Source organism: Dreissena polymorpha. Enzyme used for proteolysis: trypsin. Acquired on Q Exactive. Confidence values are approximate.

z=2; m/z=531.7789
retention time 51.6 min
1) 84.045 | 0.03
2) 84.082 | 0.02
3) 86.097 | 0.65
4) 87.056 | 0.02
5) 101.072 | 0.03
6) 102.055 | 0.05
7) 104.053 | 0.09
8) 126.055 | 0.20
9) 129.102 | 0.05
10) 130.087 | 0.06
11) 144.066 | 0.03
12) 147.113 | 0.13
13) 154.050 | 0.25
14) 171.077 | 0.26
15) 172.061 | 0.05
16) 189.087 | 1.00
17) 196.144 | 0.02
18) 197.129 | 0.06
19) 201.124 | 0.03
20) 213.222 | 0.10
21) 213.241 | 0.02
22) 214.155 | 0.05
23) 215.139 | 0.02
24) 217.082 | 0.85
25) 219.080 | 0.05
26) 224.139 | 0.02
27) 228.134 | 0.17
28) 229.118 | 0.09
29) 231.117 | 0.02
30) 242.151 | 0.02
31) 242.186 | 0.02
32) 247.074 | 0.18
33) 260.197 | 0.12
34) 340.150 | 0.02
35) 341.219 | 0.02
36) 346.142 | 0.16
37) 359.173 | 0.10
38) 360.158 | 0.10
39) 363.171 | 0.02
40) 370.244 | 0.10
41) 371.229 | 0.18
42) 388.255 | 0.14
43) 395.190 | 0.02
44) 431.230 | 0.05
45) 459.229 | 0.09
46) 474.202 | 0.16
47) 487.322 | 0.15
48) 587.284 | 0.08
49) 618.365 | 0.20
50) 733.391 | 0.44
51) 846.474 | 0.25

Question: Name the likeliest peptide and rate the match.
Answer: SEIDMVQIK - near certain, 99%

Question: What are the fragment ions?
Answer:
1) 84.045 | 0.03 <E-H2O immonium>
2) 84.082 | 0.02 <K-NH3 immonium>
3) 86.097 | 0.65 <L/I immonium>
4) 87.056 | 0.02 <?>
5) 101.072 | 0.03 <Q immonium>
6) 102.055 | 0.05 <E immonium>
7) 104.053 | 0.09 <M immonium>
8) 126.055 | 0.20 <?>
9) 129.102 | 0.05 <y1-H2O>
10) 130.087 | 0.06 <y1-NH3>
11) 144.066 | 0.03 <?>
12) 147.113 | 0.13 <y1>
13) 154.050 | 0.25 <?>
14) 171.077 | 0.26 <?>
15) 172.061 | 0.05 <?>
16) 189.087 | 1.00 <a2>
17) 196.144 | 0.02 <?>
18) 197.129 | 0.06 <?>
19) 201.124 | 0.03 <internal ID-CO>
20) 213.222 | 0.10 <?>
21) 213.241 | 0.02 <?>
22) 214.155 | 0.05 <internal QI-CO>
23) 215.139 | 0.02 <?>
24) 217.082 | 0.85 <b2>
25) 219.080 | 0.05 <internal DM-CO>
26) 224.139 | 0.02 <?>
27) 228.134 | 0.17 <internal VQ>
28) 229.118 | 0.09 <internal ID>
29) 231.117 | 0.02 <internal MV>
30) 242.151 | 0.02 <internal QI>
31) 242.186 | 0.02 <y2-H2O>
32) 247.074 | 0.18 <internal DM>
33) 260.197 | 0.12 <y2>
34) 340.150 | 0.02 <?>
35) 341.219 | 0.02 <internal VQI>
36) 346.142 | 0.16 <internal DMV>
37) 359.173 | 0.10 <internal MVQ>
38) 360.158 | 0.10 <internal IDM>
39) 363.171 | 0.02 <?>
40) 370.244 | 0.10 <y3-H2O>
41) 371.229 | 0.18 <y3-NH3>
42) 388.255 | 0.14 <y3>
43) 395.190 | 0.02 <?>
44) 431.230 | 0.05 <?>
45) 459.229 | 0.09 <internal IDMV>
46) 474.202 | 0.16 <internal DMVQ>
47) 487.322 | 0.15 <y4>
48) 587.284 | 0.08 <?>
49) 618.365 | 0.20 <y5>
50) 733.391 | 0.44 <y6>
51) 846.474 | 0.25 <y7>

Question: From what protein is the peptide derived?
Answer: Annexin (DPMN_036553, A0A9D4MBQ8), residues 383 to 391 (other genes whose proteins hold it: 2).

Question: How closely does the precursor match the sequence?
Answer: The calculated value is m/z 531.7786, and the resulting error is +0.5 ppm.